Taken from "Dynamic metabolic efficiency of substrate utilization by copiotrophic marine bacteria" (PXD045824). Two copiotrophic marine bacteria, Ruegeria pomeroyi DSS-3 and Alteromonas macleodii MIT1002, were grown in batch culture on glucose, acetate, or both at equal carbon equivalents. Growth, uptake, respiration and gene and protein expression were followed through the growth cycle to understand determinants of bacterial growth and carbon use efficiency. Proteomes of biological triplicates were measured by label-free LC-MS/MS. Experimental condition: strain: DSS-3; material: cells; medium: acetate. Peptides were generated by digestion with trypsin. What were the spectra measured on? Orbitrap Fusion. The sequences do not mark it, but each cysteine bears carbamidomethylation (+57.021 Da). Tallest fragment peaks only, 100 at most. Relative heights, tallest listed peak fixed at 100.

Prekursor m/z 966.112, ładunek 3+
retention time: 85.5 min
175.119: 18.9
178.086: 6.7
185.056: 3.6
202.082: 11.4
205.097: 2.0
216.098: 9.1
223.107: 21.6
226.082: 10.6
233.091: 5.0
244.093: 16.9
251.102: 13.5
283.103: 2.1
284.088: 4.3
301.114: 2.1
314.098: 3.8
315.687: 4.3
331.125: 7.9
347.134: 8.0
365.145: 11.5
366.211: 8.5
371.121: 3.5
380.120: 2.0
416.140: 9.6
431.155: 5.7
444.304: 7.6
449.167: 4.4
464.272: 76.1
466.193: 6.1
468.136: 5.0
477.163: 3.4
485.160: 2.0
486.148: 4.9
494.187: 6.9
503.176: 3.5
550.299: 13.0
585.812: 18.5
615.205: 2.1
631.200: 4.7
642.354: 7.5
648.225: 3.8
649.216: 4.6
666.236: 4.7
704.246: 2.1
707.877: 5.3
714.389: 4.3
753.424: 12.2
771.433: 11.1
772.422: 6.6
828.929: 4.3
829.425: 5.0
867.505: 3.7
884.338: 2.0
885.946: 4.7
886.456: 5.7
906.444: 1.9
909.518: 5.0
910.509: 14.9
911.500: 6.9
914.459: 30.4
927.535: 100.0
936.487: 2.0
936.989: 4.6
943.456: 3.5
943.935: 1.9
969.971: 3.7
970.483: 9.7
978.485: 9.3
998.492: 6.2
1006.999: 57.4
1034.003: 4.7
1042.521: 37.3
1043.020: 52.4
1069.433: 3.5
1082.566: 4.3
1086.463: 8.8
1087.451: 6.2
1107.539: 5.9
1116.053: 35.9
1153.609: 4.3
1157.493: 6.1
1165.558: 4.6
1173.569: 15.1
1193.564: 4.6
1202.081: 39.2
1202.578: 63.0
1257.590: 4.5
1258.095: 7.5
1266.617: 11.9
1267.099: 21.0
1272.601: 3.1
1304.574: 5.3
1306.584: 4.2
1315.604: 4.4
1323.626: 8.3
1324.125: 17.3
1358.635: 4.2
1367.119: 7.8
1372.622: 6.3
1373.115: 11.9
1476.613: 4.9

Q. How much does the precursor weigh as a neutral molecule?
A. M = (m/z − 1.00728) × 3 = 2895.314 Da.

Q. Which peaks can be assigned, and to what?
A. 175.119 = y1, 444.304 = y3, 315.687 = y5 2+, 366.211 = y6 2+, 927.535 = y8, 464.272 = y8 2+, 550.299 = y10 2+, 585.812 = y11 2+, 642.354 = y12 2+, 707.877 = y13 2+, 828.929 = y15 2+, 885.946 = y16 2+, 914.459 = y17 2+, 978.485 = y18 2+, 1006.999 = y19 2+, 1042.521 = y20 2+, 1116.053 = y21 2+, 1173.569 = y22 2+, 1202.081 = y23 2+, 1266.617 = y24 2+, 1323.626 = y25 2+, 1367.119 = y26 2+, 251.102 = b2, 365.145 = b3, 494.187 = b4, 666.236 = b6, 884.338 = b8, 1069.433 = b10, 714.389 = y6-NH3, 909.518 = y8-H2O, 910.509 = y8-NH3, 1082.566 = y10-NH3, 1153.609 = y11-NH3, 969.971 = y18-NH3 2+, 998.492 = y19-NH3 2+, 1034.003 = y20-NH3 2+, 1107.539 = y21-NH3 2+, 1193.564 = y23-NH3 2+, 1257.590 = y24-H2O 2+, 1258.095 = y24-NH3 2+, 1358.635 = y26-NH3 2+, 233.091 = b2-H2O, 347.134 = b3-H2O, 477.163 = b4-NH3, 648.225 = b6-H2O, 649.216 = b6-NH3, 223.107 = a2, 466.193 = a4, 202.082 = int. SN, 216.098 = int. NE-CO, 226.082 = int. NE-H2O, 244.093 = int. NE, 283.103 = int. NEG-H2O, 301.114 = int. NEG, 331.125 = int. SNE, 416.140 = int. NEGD, 449.167 = int. EGDF, 829.425 = y15 2+ iso1, 1043.020 = y20 2+ iso1, 1202.578 = y23 2+ iso1, 1324.125 = y25 2+ iso1

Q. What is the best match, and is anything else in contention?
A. YSNEGDFAGQGNNQMLAGDPVTGEIRR
Confidence: confident, 99%
Other contenders: nothing close